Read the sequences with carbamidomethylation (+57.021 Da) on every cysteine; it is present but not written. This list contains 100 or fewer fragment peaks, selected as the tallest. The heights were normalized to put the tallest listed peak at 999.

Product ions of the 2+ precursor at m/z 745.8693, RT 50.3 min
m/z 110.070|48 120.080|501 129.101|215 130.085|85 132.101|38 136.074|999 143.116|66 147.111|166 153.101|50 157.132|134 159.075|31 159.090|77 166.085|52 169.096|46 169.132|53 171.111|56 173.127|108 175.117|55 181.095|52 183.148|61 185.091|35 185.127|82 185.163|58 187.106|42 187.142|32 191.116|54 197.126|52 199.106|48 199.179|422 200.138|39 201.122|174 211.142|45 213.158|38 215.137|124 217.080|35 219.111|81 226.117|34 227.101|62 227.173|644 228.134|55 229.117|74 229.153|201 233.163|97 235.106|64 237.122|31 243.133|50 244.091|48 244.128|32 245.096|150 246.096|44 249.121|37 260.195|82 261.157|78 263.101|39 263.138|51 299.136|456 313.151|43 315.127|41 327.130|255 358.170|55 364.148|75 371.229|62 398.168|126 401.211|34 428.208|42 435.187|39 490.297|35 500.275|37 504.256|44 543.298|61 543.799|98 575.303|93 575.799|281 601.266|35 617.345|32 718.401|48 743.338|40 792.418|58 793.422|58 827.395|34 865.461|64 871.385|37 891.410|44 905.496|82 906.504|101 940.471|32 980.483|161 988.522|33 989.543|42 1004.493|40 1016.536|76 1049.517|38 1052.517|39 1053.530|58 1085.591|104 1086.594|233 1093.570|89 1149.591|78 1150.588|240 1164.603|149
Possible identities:
1. YYAIDFTLDEIK	90%
Modifications: none | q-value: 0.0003 | Precursor neutral mass: 1489.724 Da | Residues the ladder does not order: D9-E10
Peak assignments: 120.080 (immonium F), 129.101 (y1-H2O), 130.085 (y1-NH3), 136.074 (immonium Y), 147.111 (y1), 260.195 (y2), 299.136 (a2), 327.130 (b2), 364.148 (int DFT), 371.229 (y3-H2O), 398.168 (b3), 504.256 (y4), 617.345 (y5), 718.401 (y6), 865.461 (y7), 980.483 (y8), 1093.570 (y9), 1164.603 (y10)

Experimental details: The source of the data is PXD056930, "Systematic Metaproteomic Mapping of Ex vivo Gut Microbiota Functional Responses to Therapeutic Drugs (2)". Sample conditions: organism: human gut metagenome; material: feces (ex vivo cultured gut microbiota). Cleavage enzyme: trypsin. Which instrument and fragmentation? Orbitrap Exploris 480 and HCD.